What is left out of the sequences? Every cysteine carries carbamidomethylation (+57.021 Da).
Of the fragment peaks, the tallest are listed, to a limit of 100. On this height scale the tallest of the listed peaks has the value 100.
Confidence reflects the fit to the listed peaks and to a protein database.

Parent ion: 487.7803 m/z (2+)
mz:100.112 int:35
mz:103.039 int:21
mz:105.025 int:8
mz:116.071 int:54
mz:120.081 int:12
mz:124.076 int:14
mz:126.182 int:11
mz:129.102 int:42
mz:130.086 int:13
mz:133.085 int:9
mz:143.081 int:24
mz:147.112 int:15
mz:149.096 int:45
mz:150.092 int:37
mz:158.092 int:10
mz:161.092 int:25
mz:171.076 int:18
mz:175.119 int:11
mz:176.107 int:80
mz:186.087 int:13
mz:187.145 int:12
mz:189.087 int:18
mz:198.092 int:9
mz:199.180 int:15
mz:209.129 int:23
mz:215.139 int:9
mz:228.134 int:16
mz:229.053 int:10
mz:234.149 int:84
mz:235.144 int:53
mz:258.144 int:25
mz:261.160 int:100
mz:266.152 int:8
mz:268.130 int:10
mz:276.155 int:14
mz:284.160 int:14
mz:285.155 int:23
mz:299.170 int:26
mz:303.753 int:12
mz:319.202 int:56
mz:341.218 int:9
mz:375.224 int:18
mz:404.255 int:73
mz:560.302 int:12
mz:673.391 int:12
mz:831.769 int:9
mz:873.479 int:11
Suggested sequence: STLINAVEK - 0.99
Molecular formula: C42H75N11O15 | Precursor mass error: +1.7 ppm | Share of listed intensity explained: 19% | Cleavages seen: 6 of 8 | Stretches of unproven order: S1-T2, N5-A6
Labelled peaks: y1-H2O (129.10); y2-H2O (258.14); a2 (161.09); b2 (189.09); b2-H2O (171.08); y3 (375.22); y1 (147.11); b3-H2O (284.16); y2 (276.16); y1-NH3 (130.09); y6 (673.39); y5 (560.30)

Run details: Organism(s): Drosophila melanogaster. Recorded for this sample: extract: affinity pull-down. enzyme=trypsin. Instrument and fragmentation method: Q Exactive, HCD.